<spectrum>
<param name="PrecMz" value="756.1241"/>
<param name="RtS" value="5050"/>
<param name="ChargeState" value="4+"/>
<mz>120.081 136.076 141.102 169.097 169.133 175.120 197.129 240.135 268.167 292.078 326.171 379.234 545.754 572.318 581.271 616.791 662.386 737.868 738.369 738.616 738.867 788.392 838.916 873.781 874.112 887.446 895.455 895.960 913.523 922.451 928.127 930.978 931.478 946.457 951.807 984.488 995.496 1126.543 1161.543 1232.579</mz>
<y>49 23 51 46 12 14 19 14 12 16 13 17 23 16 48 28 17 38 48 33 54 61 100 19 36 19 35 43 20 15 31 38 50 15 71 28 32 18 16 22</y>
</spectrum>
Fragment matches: 175.12 y1, 572.32 y9++, 737.87 y12++, 788.39 y13++, 838.92 y14++, 895.46 y15++, 930.98 y16++, 995.50 y17++, 928.13 y23+++, 951.81 y24+++, 738.37 y25++++, 169.10 b2, 240.14 b3, 1161.54 b10, 581.27 b10++, 1232.58 b11, 616.79 b11++, 922.45 y16-NH3++, 141.10 a2, 136.08 Y immonium, 738.62 y25++++ 13C, 738.87 y25++++ 13C2, 895.96 y15++ 13C, 931.48 y16++ 13C
Candidate peptides:
1. APAYVRDC(+57.02)VEALTTSEDIERWEAALR	90%
Modifications: carbamidomethylation on C8 | Molecular formula: C130H205N37O44S | Theoretical neutral mass: 3020.4662 Da | Precursor error: +0.4 ppm | Matched intensity: 74% | From protein: Telomere length regulation protein TEL2 homolog (TELO2, Q9Y4R8) | Position in protein: 511-536 | Taxon: Homo sapiens | Stretches of unproven order: Y4-V9, S15-D17, I18-L25

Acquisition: Sample from Homo sapiens. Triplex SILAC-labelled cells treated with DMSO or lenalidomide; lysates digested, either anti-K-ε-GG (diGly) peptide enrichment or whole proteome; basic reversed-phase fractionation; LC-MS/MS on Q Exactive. Recorded for this sample: extract: whole proteome; method: triplex SILAC (light/medium/heavy), basic reversed-phase fractionation, Q Exactive; silac mix: light DMSO, medium lenalidomide 1 uM, heavy lenalidomide 10 uM; fraction: 10. Digestion protease: trypsin. These are HCD spectra.